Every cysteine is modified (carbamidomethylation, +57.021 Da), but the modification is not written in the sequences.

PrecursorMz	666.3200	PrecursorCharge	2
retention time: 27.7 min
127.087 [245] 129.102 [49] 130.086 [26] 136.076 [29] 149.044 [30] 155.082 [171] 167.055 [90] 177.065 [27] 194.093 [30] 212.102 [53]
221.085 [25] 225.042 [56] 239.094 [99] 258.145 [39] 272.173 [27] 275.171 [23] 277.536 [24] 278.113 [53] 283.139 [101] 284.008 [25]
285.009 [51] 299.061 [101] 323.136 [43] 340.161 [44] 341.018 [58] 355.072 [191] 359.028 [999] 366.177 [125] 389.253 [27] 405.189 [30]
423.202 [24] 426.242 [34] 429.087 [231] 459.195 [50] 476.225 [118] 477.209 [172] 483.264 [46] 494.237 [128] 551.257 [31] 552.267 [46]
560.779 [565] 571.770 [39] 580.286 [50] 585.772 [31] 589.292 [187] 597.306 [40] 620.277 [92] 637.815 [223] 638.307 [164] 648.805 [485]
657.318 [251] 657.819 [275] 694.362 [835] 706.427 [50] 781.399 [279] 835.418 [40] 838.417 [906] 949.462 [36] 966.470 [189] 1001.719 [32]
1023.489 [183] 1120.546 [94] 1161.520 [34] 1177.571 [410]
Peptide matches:
- GPGPGQGSPGGGPGPR (0.90)
Precursor mass error: -9.3 ppm
Backbone bonds with an ion: 12 of 15
Precursor neutral mass: 1330.625 Da
Stretches of unproven order: P13-G14, P15-R16
Peak annotations: 272.173 y2 | 426.242 y4 | 483.264 y5 | 597.306 y7 | 694.362 y8 | 781.399 y9 | 838.417 y10 | 966.470 y11 | 1023.489 y12 | 1120.546 y13 | 560.779 y13²⁺ | 1177.571 y14 | 589.292 y14²⁺ | 637.815 y15²⁺ | 155.082 b2 | 212.102 b3 | 366.177 b5 | 494.237 b6 | 551.257 b7 | 580.286 y7-NH3 | 949.462 y11-NH3 | 552.267 y13-NH3²⁺ | 194.093 b3-H2O | 476.225 b6-H2O | 477.209 b6-NH3 | 620.277 b8-H2O | 127.087 a2 | 657.318 prec-H2O²⁺ | 657.819 prec-NH3²⁺ | 283.139 PGQ internal | 340.161 GPGQ internal | 423.202 PGGGPG internal

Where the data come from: The analysed material came from Homo sapiens. The proteins underwent trypsin digestion. Fragmentation was carried out by HCD.